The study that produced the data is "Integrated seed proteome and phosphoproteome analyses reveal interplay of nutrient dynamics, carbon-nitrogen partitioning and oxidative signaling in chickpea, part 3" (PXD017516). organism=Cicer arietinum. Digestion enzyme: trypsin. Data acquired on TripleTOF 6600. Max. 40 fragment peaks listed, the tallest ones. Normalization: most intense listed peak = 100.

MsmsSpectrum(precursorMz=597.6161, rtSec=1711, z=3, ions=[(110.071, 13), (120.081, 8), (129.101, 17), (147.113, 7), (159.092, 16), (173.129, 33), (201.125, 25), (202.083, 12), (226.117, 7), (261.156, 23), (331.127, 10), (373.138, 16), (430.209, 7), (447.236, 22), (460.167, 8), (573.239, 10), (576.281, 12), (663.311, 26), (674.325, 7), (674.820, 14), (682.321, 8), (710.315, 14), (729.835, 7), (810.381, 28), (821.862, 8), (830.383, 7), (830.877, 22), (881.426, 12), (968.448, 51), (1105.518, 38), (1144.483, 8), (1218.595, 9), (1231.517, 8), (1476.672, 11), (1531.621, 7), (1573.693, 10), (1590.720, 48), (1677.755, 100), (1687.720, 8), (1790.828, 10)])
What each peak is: 147.113 y1, 261.156 y2, 447.236 y3, 576.281 y4, 663.311 y5, 810.381 y6, 881.426 y7, 968.448 y8, 1105.518 y9, 1218.595 y10, 674.325 y11++, 1476.672 y12, 1590.720 y13, 1677.755 y14, 201.125 b2, 129.101 y1-H2O, 430.209 y3-NH3, 729.835 y12-H2O++, 1573.693 y13-NH3, 830.383 y14-H2O++, 830.877 y14-NH3++, 173.129 a2, 1790.828 precursor, 202.083 int SN, 331.127 int SNE, 373.138 int NEE, 460.167 int SNEE, 110.071 Imm-H, 120.081 Imm-F, 159.092 Imm-W
Top candidate: LSNEELHSAFSEWNK
ID confidence: 0.99
Alternative assignments: n/a
Modified residues: none
Formula: C79H115N21O27
Monoisotopic mass: 1789.8271 Da
Mass error: -0.4 ppm
Bonds covered: 14 of 14
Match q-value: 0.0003
From protein: 6-phosphogluconate dehydrogenase, decarboxylating (LOC101509898, A0A1S2XNB3)
Organism: Cicer arietinum
Neutral mass: 1789.826 Da
Order taken from the database: none